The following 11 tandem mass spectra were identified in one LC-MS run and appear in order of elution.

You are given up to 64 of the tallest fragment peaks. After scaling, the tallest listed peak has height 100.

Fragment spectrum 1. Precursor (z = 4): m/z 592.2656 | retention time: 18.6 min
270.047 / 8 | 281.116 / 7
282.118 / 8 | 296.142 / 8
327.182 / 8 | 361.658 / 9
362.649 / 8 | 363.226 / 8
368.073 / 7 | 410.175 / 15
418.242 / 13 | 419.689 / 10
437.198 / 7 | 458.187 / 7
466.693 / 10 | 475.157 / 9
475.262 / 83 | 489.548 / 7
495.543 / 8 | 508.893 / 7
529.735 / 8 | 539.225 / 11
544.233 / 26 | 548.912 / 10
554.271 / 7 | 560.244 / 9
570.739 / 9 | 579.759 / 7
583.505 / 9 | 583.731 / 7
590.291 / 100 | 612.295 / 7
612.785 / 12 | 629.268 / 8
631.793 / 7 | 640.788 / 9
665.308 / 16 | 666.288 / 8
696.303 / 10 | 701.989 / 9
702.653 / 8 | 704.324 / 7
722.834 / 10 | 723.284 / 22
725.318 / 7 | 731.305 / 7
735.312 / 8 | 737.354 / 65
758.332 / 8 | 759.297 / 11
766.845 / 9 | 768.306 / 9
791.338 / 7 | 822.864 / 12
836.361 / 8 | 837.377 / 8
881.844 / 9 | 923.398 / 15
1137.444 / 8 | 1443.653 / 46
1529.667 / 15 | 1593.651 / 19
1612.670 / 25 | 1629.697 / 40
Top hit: LDQHGNGNSYGKDQDFDGGSVR
Confidence in the match: very strong, 99%
Close rivals: -
Molecular formula: C97H144N32O38 | Theoretical neutral mass: 2365.0319 Da | Precursor error: +0.6 ppm | Matched intensity: 55% | Organism: Flavobacterium johnsoniae | Order taken from the database: L1-N6, K12-D15, G19-V21
Peak annotations: y(4) (418.242), y(5) (475.262), y(6) (590.291), y(7) (737.354), y(11)^2 (612.295), y(12)^2 (640.788), y(13) (1443.653), y(15)^2 (822.864), y(15)^3 (548.912), b(6) (665.308), b(7)^2 (361.658), b(8) (836.361), b(9) (923.398), b(15) (1629.697), b(21)^3 (731.305), y(10)-H2O^2 (539.225), y(12)-H2O^2 (631.793), b(7)-H2O (704.324), b(8)-NH3^2 (410.175), b(15)-NH3 (1612.670)

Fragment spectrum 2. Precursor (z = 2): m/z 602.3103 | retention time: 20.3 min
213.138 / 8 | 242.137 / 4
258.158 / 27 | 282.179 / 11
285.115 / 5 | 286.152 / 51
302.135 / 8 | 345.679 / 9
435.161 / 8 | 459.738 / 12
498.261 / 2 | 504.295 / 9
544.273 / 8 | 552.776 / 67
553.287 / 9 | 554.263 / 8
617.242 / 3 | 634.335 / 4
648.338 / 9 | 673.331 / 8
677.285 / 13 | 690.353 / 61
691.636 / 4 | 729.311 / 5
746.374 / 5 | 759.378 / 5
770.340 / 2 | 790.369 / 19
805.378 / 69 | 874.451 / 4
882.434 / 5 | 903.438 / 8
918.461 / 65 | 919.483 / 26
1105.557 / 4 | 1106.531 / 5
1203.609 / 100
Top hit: VWLDGENSRK
Confidence in the match: very strong, 99%
Close rivals: -
Molecular formula: C52H82N16O17 | Theoretical neutral mass: 1202.6044 Da | Precursor error: +1.4 ppm | Matched intensity: 72% | Organism: Flavobacterium johnsoniae | Order taken from the database: G5-E6, N7-K10
Peak annotations: y(4) (504.295), y(6) (690.353), y(6)^2 (345.679), y(7) (805.378), y(8) (918.461), y(8)^2 (459.738), y(9)^2 (552.776), b(2) (286.152), y(6)-NH3 (673.331), a(2) (258.158), p (1203.609)

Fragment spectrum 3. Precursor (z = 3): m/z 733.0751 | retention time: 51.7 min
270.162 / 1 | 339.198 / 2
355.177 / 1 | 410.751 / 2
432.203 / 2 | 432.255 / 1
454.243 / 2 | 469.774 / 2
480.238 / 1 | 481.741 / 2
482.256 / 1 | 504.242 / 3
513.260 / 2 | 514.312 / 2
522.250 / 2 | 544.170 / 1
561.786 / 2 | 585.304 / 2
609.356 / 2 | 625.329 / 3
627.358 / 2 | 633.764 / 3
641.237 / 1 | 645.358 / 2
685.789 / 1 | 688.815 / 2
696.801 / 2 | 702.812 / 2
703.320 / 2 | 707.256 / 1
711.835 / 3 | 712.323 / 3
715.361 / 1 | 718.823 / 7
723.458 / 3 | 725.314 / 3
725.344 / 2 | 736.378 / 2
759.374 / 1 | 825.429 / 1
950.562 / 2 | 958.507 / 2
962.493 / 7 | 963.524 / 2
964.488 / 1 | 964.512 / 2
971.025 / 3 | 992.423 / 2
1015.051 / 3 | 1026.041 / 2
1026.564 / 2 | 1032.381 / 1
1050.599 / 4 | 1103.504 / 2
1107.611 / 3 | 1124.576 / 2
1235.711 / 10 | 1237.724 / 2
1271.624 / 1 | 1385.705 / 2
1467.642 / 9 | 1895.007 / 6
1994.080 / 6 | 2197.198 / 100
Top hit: GISVRPLPETGKPEGFTGAVGK
Confidence in the match: strong, 90%
Close rivals: -
Molecular formula: C98H161N27O30 | Theoretical neutral mass: 2196.1903 Da | Precursor error: +6.0 ppm | Matched intensity: 57% | Organism: Flavobacterium johnsoniae | Order taken from the database: G1-L7, E9-T10, P13-A19
Peak annotations: y(10) (962.493), y(10)^2 (481.741), b(7) (723.458), b(8)^2 (410.751), b(10) (1050.599), b(11) (1107.611), b(12) (1235.711), b(19) (1895.007), b(20) (1994.080), b(21)^2 (1026.041), b(4)-H2O (339.198), b(12)-H2O^2 (609.356), p (2197.198)

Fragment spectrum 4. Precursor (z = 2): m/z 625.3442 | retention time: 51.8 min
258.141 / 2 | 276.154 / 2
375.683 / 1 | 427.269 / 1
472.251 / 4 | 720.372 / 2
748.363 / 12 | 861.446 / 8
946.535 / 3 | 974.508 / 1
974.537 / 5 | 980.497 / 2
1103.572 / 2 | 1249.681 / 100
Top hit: LRSDFELLEK
Confidence in the match: very strong, 99%
Close rivals: -
Molecular formula: C56H92N14O18 | Theoretical neutral mass: 1248.6714 Da | Precursor error: +2.0 ppm | Matched intensity: 96% | Organism: Flavobacterium johnsoniae | Order taken from the database: L1-R2, S3-D4, F5-E6
Peak annotations: y(2) (276.154), y(8) (980.497), b(4) (472.251), b(6) (748.363), b(7) (861.446), b(8) (974.537), b(9) (1103.572), a(6) (720.372), a(8) (946.535), p (1249.681)

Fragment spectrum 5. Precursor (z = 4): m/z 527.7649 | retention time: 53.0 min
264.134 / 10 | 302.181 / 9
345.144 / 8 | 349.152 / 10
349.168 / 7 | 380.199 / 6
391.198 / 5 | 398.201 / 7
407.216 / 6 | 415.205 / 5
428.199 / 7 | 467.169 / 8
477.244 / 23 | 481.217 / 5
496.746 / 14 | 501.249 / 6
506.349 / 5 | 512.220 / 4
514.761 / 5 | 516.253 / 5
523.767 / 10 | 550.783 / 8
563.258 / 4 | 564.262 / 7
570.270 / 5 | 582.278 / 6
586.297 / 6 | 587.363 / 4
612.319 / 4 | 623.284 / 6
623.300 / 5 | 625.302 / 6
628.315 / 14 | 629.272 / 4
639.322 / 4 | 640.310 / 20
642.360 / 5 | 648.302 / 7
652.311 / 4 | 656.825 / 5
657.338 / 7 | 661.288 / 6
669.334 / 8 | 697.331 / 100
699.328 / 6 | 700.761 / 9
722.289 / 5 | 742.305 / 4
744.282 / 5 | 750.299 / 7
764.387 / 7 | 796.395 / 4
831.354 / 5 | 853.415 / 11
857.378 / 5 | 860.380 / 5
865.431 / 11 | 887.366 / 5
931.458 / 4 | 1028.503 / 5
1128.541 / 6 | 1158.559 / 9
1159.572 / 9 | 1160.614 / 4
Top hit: KYGGAYGVGVQYAHEMLKH
Confidence in the match: strong, 90%
Close rivals: -
Molecular formula: C96H142N26O26S | Theoretical neutral mass: 2107.0309 Da | Precursor error: -0.2 ppm | Matched intensity: 47% | Order taken from the database: K1-A5, V10-Q11, A13-H14, E15-H19
Peak annotations: y(5) (657.338), y(7) (865.431), y(8) (1028.503), y(10)^2 (628.315), y(11)^2 (656.825), b(5) (477.244), b(6) (640.310), b(7) (697.331), b(7)^2 (349.168), b(8) (796.395), b(9) (853.415), y(5)-H2O (639.322), y(9)-NH3^2 (570.270), y(11)-NH3^2 (648.302), b(6)-NH3 (623.284), a(7) (669.334), internal YGGA (349.152), internal VQY (391.198)

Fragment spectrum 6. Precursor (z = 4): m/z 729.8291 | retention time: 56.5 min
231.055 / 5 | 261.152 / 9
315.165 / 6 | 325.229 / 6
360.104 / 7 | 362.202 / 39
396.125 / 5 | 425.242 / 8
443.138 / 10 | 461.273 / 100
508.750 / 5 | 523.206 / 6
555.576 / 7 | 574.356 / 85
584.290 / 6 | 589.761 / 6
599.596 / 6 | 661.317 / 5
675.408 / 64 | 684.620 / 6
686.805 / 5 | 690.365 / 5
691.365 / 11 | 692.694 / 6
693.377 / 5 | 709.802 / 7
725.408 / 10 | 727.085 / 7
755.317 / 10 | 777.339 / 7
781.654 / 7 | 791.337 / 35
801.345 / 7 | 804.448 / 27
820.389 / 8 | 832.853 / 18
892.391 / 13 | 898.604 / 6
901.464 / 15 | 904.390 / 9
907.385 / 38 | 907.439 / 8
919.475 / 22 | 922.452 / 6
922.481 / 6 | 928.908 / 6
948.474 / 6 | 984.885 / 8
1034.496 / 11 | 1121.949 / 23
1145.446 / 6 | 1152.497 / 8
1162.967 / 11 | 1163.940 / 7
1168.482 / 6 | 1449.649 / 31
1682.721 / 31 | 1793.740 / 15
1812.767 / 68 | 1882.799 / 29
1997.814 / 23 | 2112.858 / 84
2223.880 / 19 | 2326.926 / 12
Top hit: KPVSFMMSEDHEYTEADDETIVTGGK
Confidence in the match: very strong, 99%
Close rivals: -
Molecular formula: C124H190N30O47S2 | Theoretical neutral mass: 2915.2841 Da | Precursor error: +1.1 ppm | Matched intensity: 63% | Organism: Flavobacterium johnsoniae | Order taken from the database: K1-V3, S4-M6, M7-D10, H11-E12, E15-A16, G24-K26
Peak annotations: y(3) (261.152), y(4) (362.202), y(5) (461.273), y(6) (574.356), y(7) (675.408), y(8) (804.448), y(9) (919.475), y(10) (1034.496), b(3) (325.229), b(6) (690.365), b(10) (1152.497), b(12)^2 (709.802), b(13)^2 (791.337), b(14) (1682.721), b(16) (1882.799), b(17) (1997.814), b(18) (2112.858), b(20)^3 (781.654), y(9)-H2O (901.464), y(10)-H2O^2 (508.750), b(14)-H2O^2 (832.853), b(15)-H2O (1793.740), b(19)-H2O (2223.880), b(20)-H2O^2 (1162.967), internal VTGG (315.165), internal DDE (360.104), internal EYTE (523.206)

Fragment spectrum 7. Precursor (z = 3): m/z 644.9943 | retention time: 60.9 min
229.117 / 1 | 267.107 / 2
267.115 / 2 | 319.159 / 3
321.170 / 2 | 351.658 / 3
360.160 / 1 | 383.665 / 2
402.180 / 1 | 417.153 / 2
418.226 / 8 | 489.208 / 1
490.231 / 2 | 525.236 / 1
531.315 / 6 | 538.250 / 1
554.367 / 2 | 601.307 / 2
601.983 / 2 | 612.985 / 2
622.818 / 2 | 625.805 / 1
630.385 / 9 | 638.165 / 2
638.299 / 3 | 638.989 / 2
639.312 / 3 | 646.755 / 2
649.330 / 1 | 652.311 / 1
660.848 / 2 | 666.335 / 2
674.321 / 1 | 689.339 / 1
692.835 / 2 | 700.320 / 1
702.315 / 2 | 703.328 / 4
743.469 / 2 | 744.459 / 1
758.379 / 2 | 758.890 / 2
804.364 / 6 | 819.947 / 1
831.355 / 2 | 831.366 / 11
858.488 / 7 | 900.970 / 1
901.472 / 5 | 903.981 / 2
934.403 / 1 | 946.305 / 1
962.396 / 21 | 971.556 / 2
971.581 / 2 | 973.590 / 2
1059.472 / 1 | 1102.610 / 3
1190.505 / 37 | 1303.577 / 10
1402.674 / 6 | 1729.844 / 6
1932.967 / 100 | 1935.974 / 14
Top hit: MYNRHEMLDIVIVDGK
Confidence in the match: very strong, 99%
Close rivals: -
Molecular formula: C84H137N23O25S2 | Theoretical neutral mass: 1931.9597 Da | Precursor error: +0.7 ppm | Matched intensity: 75% | Organism: Flavobacterium johnsoniae | Order taken from the database: N3-H5, G15-K16
Peak annotations: y(3) (319.159), y(4) (418.226), y(5) (531.315), y(6) (630.385), y(7) (743.469), y(8) (858.488), y(9) (971.581), y(10) (1102.610), y(14)^2 (819.947), y(15)^2 (901.472), b(5) (702.315), b(5)^2 (351.658), b(6) (831.355), b(7) (962.396), b(8)^2 (538.250), b(9) (1190.505), b(10) (1303.577), b(10)^2 (652.311), b(11) (1402.674), b(12)^2 (758.379), b(14) (1729.844), b(11)-H2O^2 (692.835), a(2) (267.115), a(5) (674.321), a(7) (934.403), p-H2O^3 (638.989), p-NH3^3 (639.312), p (1932.967), internal LD (229.117), internal HE (267.107), internal MLD (360.160)

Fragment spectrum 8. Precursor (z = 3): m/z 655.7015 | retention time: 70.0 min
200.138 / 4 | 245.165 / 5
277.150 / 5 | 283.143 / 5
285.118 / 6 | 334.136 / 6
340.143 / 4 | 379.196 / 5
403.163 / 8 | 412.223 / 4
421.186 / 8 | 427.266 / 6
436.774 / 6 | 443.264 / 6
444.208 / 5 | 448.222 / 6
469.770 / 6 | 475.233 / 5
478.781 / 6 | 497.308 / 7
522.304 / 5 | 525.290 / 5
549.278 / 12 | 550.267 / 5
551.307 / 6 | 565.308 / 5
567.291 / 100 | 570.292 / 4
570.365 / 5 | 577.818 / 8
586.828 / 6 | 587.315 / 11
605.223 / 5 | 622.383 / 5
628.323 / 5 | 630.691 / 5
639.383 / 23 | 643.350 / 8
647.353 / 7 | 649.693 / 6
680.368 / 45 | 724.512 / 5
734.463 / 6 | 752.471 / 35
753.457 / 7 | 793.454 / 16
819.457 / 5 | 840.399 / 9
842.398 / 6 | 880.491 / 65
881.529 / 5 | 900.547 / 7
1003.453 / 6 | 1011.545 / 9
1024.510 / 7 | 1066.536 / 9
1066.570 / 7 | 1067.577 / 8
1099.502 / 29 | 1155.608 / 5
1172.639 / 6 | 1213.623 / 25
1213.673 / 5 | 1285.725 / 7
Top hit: NSKPLVIFGESILPGEHK
Confidence in the match: strong, 90%
Close rivals: -
Molecular formula: C90H145N23O26 | Theoretical neutral mass: 1964.0731 Da | Precursor error: +4.9 ppm | Matched intensity: 63% | Organism: Flavobacterium johnsoniae | Order taken from the database: N1-V6, P14-K18
Peak annotations: y(5) (567.291), y(6) (680.368), y(7) (793.454), y(8) (880.491), y(10) (1066.536), y(11) (1213.623), b(6) (639.383), b(7) (752.471), b(9)^2 (478.781), b(11) (1172.639), b(11)^2 (586.828), b(12) (1285.725), b(12)^2 (643.350), y(5)-H2O (549.278), y(5)-NH3 (550.267), b(5)-H2O (522.304), b(7)-H2O (734.463), b(8)-H2O (881.529), b(9)-H2O^2 (469.770), b(10)-H2O (1067.577), b(11)-NH3 (1155.608), b(11)-H2O^2 (577.818), p-H2O^3 (649.693), internal PGEH (421.186), internal PLVIF (570.365)

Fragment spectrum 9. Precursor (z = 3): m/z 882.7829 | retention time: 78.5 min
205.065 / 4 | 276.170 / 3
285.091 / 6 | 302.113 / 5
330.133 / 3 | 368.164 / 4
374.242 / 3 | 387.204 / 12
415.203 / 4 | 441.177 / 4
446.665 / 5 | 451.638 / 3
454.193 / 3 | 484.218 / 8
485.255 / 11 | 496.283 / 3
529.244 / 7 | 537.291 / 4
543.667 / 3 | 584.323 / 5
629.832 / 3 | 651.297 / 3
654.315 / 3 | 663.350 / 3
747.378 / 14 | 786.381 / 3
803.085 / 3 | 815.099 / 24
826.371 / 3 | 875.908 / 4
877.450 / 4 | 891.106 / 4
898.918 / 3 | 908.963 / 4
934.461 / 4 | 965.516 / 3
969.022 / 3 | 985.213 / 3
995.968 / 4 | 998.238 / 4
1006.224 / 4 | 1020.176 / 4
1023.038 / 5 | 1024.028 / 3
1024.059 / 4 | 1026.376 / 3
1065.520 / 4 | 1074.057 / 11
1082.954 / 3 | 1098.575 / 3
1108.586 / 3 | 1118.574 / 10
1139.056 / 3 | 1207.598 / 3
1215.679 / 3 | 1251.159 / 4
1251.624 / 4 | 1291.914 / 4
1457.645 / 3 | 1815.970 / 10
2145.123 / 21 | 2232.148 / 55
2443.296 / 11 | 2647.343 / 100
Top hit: M[Oxidation]GPISTDLPEFVEAEKAVVDQINK
Confidence in the match: strong, 90%
Close rivals: -
Molecular formula: C116H188N28O40S | Theoretical neutral mass: 2645.3258 Da | Precursor error: +0.4 ppm | Matched intensity: 24% | Organism: Flavobacterium johnsoniae | Order taken from the database: M1-G2, P3-I4, T6-L8, P9-Q21, I22-K24
Peak annotations: y(3) (374.242), y(16) (1815.970), y(19) (2145.123), y(20) (2232.148), b(2) (205.065), b(4) (415.203), y(12)-H2O^2 (663.350), b(5)-H2O (484.218), b(7)-CH4SO (654.315), internal EAE (330.133)

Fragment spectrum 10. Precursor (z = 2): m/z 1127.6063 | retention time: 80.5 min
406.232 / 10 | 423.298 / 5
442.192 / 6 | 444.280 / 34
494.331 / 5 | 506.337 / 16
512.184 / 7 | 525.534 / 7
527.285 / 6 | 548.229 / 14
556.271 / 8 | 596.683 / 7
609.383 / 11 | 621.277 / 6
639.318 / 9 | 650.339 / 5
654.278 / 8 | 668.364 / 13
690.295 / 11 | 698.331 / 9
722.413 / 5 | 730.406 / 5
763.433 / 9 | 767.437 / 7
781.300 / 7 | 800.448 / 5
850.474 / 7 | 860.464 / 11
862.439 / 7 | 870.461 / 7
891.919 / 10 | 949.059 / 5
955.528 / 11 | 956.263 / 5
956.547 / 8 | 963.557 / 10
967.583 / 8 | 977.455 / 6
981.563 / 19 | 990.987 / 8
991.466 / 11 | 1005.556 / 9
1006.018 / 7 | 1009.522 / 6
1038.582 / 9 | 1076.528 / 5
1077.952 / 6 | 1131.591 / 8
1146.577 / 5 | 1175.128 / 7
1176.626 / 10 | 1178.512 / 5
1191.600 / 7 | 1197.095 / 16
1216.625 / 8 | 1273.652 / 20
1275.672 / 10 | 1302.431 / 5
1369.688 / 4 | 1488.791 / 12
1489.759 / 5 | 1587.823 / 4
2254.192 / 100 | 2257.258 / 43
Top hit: ASDAPIIVTIGAGDIGEMVPSIK
Confidence in the match: strong, 90%
Close rivals: -
Molecular formula: C99H168N24O33S | Theoretical neutral mass: 2253.1926 Da | Precursor error: +2.4 ppm | Matched intensity: 40% | Organism: Flavobacterium johnsoniae | Order taken from the database: A1-A4, T9-I10, A12-I15, G16-V19, P20-K23
Peak annotations: y(4) (444.280), y(8) (860.464), y(12) (1216.625), y(13) (1273.652), y(17)^2 (850.474), y(19)^2 (955.528), b(5) (442.192), b(7) (668.364), b(8) (767.437), b(10) (981.563), b(11) (1038.582), y(14)-NH3 (1369.688), b(7)-H2O (650.339), b(10)-H2O (963.557), p (2254.192), internal PIIV (423.298)

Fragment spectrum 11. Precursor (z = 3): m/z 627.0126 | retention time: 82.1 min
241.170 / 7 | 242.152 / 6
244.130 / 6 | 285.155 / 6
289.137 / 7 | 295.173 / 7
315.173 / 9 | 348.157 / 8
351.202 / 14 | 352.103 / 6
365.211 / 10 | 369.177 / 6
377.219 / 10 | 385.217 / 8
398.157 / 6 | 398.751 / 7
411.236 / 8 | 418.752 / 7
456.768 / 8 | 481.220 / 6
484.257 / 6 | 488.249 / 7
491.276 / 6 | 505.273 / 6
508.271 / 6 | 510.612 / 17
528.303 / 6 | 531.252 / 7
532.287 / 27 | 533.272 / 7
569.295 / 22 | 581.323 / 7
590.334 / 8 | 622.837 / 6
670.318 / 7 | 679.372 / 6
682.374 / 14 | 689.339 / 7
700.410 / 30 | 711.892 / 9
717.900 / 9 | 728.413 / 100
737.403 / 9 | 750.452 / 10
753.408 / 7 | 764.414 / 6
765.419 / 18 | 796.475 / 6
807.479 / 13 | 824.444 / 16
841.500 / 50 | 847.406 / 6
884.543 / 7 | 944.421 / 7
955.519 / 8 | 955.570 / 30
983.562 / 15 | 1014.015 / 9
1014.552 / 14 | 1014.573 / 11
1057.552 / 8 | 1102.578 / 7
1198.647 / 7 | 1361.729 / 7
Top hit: VKPNPTIGFTAALGTTYK
Confidence in the match: strong, 90%
Close rivals: -
Molecular formula: C87H139N21O25 | Theoretical neutral mass: 1878.0251 Da | Precursor error: -4.9 ppm | Matched intensity: 15% | Organism: Flavobacterium johnsoniae | Order taken from the database: V1-I7, F9-T10, G14-K18
Peak annotations: y(5) (569.295), y(5)^2 (285.155), y(6) (682.374), y(7) (753.408), y(8) (824.444), b(7) (750.452), b(8) (807.479), b(10)^2 (528.303), y(14)-H2O^2 (711.892), b(12)-H2O^2 (590.334)

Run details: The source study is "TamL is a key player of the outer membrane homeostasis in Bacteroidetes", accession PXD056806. The sample was prepared from Flavobacterium johnsoniae. Sample details: medium: CYE medium. Digestion was done with trypsin. MS/MS acquired on timsTOF Pro.